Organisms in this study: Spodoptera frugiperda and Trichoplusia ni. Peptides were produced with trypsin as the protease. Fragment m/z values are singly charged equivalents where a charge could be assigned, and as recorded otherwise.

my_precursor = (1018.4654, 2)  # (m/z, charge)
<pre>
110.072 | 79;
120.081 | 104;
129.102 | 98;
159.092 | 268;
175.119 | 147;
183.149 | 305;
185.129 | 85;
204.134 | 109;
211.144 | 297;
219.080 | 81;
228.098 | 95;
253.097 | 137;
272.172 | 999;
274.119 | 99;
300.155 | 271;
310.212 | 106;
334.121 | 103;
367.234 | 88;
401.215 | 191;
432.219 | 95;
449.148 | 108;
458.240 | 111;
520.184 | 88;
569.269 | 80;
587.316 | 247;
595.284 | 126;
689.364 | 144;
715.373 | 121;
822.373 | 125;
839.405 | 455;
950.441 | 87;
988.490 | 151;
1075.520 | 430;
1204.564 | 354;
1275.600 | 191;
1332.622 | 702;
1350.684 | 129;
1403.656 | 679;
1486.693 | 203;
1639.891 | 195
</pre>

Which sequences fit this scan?
LADWM[+15.9949]AGAESC[+57.0215]LQSVEPR
ID confidence: high

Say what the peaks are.
ion	m/z
immonium W	159.092
y1	175.119
b2	185.129
internal M[+15.9949]A	219.080
y2	272.172
b3	300.155
internal WM[+15.9949]	334.121
y3	401.215
internal DWM[+15.9949]	449.148
internal ADWM[+15.9949]	520.184
b5-CH4SO	569.269
y5	587.316
y6	715.373
y8	988.490
y9	1075.520
y10	1204.564
y11	1275.600
y12	1332.622
y13	1403.656
y14-CH4SO	1486.693

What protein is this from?
Uncharacterized protein LOC118277469 isoform X1 (LOC118277469, A0A9R0EX24, Spodoptera frugiperda), residues 7333 to 7350 (not unique: other genes encoding it, 1).

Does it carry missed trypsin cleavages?
No.

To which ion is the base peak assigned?
The peak at m/z 272.172 is assigned to y2, which represents the last 2 residues (PR), charge 1+.

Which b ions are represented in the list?
b2 and b3.